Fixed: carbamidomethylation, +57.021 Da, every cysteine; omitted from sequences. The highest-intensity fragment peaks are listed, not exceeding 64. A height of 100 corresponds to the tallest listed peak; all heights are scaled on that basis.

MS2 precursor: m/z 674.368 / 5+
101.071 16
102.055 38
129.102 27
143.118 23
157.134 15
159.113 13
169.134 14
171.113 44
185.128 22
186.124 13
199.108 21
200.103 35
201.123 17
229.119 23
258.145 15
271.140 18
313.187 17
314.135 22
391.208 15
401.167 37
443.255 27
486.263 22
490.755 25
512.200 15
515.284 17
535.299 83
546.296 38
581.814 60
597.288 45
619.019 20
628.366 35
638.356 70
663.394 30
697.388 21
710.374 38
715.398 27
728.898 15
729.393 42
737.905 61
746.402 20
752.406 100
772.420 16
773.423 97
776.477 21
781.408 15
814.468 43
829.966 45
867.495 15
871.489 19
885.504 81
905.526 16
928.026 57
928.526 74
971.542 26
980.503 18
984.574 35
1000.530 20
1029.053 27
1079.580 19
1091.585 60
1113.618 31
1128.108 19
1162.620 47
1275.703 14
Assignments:
- y22+++, 752.406
- y15++, 773.423
- y5, 535.299
- b9, 885.504
- y18++ isotope, 928.526
- y12++, 638.356
- y14++, 737.905
- y10, 1091.585
- y11++, 581.814
- y18++, 928.026
- y11, 1162.620
- y16++, 829.966
- int. PTDSPV, 597.288
- int. VA, 171.113
- b8, 814.468
- y14-NH3++, 729.393
- imm. E, 102.055
- y10++, 546.296
- int. PTDS, 401.167
- b10, 984.574
- b6, 628.366
- int. AQ, 200.103
- b11, 1113.618
- y6, 663.394
- y1-H2O, 129.102
- y20++, 1029.053
- b9++, 443.255
- b7, 715.398
- y19++, 971.542
- int. DL, 229.119
- int. VA-CO, 143.118
- int. PTD, 314.135
- int. IA, 185.128
- b7-H2O, 697.388
- int. PT, 199.108
- y7, 776.477
- y18+++, 619.019
- y21++, 1079.580
- y22++, 1128.108
- int. AQA, 271.140
- int. IAQ, 313.187
- b5, 515.284
- int. IS, 201.123
- imm. Q, 101.071
- y8, 905.526
- b9-H2O, 867.495
- int. IA-CO, 157.134
- y14-H2O++, 728.898
- b5++, 258.145
- y12, 1275.703
- b2, 186.124
Peptide candidates:
- GKTDLISVAVEPTDSPVIAQALAGEEIKPGPHK [99%]
Modifications: none | Molecular formula: C149H247N39O49 | Monoisotopic mass: 3366.8035 Da | Matched intensity: 88% | Precursor neutral mass: 3366.804 Da | Order not fixed by the main ion series: G1-K2, T3-L5, P16-V17, Q20-A21, G24-E25, P29-K33

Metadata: Proteins were subjected to digestion with trypsin. Acquisition details: instrument Orbitrap Exploris 480, fragmentation HCD.